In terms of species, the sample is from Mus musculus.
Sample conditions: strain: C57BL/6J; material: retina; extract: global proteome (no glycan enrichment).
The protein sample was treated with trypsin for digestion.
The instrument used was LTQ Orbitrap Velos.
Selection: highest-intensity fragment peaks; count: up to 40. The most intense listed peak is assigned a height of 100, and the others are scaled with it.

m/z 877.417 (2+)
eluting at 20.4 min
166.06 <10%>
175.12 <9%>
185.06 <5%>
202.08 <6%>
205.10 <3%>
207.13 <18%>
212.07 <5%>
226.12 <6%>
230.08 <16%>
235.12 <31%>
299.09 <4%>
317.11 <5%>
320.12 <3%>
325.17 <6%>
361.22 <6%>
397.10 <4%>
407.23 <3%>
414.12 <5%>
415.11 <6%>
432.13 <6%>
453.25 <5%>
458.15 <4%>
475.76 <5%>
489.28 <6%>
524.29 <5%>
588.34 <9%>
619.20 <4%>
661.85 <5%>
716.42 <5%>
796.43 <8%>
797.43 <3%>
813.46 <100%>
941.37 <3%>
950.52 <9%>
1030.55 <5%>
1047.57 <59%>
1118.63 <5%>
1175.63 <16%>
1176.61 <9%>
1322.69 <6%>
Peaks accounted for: 813.46 = y7+; 1047.57 = y9+; 235.12 = internal PH; 230.08 = b2+; 1175.63 = y11+; 950.52 = y8+; 588.34 = y5+; 175.12 = y1+; 796.43 = y7-NH3+; 226.12 = internal PQ; 489.28 = y4+; 202.08 = a2+; 361.22 = y3+; 415.11 = b4-NH3+; 432.13 = b4+; 1322.69 = y12+; 475.76 = y8++; 716.42 = y6+; 524.29 = y9++; 661.85 = y12++; 1030.55 = y9-NH3+; 317.11 = b3+; 453.25 = internal PQVQ; 414.12 = b4-H2O+; 619.20 = b6-NH3+; 299.09 = b3-H2O+; 320.12 = internal DFG; 205.10 = internal FG; 941.37 = b9+
Likeliest peptide: DNSDFGAPHPQVQSVR
Probability: 99%
Mods: none
Molecular formula: C74H112N24O26
Calculated monoisotopic mass: 1752.8180 Da
Bonds covered: 12 of 15
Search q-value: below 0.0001
Taxon: Mus musculus
Neutral mass: 1752.819 Da